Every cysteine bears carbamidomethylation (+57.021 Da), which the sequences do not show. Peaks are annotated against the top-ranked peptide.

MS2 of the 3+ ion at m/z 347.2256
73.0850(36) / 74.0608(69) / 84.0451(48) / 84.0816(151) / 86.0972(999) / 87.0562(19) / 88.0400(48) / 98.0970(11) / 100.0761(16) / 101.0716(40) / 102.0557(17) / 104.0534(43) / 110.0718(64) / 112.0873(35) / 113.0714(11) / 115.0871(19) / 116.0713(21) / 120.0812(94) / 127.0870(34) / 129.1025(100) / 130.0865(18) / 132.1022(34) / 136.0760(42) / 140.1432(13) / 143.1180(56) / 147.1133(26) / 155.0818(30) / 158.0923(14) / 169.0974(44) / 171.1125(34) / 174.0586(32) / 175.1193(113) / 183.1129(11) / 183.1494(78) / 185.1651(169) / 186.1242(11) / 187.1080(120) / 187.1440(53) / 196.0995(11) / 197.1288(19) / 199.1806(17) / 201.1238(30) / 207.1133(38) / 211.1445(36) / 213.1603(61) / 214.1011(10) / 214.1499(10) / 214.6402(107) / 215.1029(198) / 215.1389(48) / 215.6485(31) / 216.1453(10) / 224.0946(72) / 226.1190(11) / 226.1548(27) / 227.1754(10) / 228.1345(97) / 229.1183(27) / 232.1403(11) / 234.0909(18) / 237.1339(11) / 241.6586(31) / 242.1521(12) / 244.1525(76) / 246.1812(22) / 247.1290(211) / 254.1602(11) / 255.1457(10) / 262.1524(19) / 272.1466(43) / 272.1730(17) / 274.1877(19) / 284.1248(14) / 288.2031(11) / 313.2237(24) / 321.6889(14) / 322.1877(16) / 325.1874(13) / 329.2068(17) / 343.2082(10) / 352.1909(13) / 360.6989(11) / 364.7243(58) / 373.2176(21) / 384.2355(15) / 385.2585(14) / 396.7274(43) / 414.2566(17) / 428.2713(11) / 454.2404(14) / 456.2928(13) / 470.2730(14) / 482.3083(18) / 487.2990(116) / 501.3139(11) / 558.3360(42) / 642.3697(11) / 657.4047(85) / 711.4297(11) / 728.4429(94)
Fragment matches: y1 +R 175.12, y2 +S 262.15, y4 +PK 487.30, y4++ 244.15, y6 +GL 657.40, y6++ 329.21, y7 +A 728.44, y7++ 364.72, y8++ +V 414.26, b2 +VI 213.16, y1-NH3 158.09, y3-NH3 373.22, y4-NH3 470.27, a2 185.17, VAG internal 228.13, AGL internal 242.15, K-NH3 immonium 84.08, L/I immonium 86.10, R-NH3 immonium 112.09
Rank 1: VIVAGLPKSR
Match probability: 0.99
Not ruled out: none
Formula: C47H86N14O12
Monoisotopic mass: 1038.6550 Da
Mass error: +0.0 ppm
Backbone bonds with an ion: 6 of 9
Measured neutral mass: 1038.655 Da

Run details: Digestion enzyme: trypsin. Precursors were fragmented using HCD; instrument: Q Exactive HF.